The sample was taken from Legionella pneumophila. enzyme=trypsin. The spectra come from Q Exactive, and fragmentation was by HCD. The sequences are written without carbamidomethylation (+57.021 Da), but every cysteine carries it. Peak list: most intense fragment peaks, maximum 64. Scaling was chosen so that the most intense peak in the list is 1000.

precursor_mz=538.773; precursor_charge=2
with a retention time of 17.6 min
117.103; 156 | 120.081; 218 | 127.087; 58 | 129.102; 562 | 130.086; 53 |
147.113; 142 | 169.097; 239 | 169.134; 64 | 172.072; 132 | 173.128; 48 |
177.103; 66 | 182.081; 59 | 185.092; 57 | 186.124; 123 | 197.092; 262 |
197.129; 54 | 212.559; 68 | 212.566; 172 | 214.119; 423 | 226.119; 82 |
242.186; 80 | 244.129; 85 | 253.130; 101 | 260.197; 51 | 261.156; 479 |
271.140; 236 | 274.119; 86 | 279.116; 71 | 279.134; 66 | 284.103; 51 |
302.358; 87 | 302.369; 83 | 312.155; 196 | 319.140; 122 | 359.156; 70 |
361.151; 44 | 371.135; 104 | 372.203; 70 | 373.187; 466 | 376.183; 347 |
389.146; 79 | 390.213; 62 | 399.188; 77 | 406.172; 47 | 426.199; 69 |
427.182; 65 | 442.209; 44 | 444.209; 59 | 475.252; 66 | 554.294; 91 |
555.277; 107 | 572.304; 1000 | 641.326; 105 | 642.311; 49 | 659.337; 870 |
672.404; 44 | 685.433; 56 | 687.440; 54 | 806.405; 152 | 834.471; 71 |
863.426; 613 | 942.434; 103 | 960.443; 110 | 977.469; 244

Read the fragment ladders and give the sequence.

The precursor sits at m/z 538.773 with charge 2+, so the neutral mass is 1075.531 Da.

y ions, from the C-terminus, starting at water plus a proton (19.018):
y1 147.113: +128.095 = K
y2 261.156: +114.043 = N
y3 376.183: +115.027 = D
y4 475.252: +99.069 = V
y5 572.304: +97.052 = P
y6 659.337: +87.033 = S
y7 806.405: +147.068 = F
y8 863.426: +57.021 = G
y9 977.469: +114.043 = N
From the end of the y ladder to the whole peptide (MH+): 99.07 = V

b ladder from the N-terminus, baseline proton = 1.007:
b2 214.119: +213.112 = a mass that would fit G + R, or N + V
b3 271.140: +57.021 = G

The matched peptide is VNGFSPVDNK, calculated mass 1075.530 Da.

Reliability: secure
Fragment assignments:
147.11: y1+
261.16: y2+
376.18: y3+
475.25: y4+
572.30: y5+
659.34: y6+
806.41: y7+
863.43: y8+
977.47: y9+
214.12: b2+
271.14: b3+
129.10: y1-H2O+
130.09: y1-NH3+
244.13: y2-NH3+
359.16: y3-NH3+
554.29: y5-H2O+
555.28: y5-NH3+
641.33: y6-H2O+
642.31: y6-NH3+
960.44: y9-NH3+
197.09: b2-NH3+
253.13: b3-H2O+
186.12: a2+
169.13: internal-PV-CO
172.07: internal-NG
185.09: internal-SP
197.13: internal-PV
312.16: internal-PVD
319.14: internal-NGF
399.19: internal-SPVD
406.17: internal-NGFS
426.20: internal-PVDN
120.08: imm(F)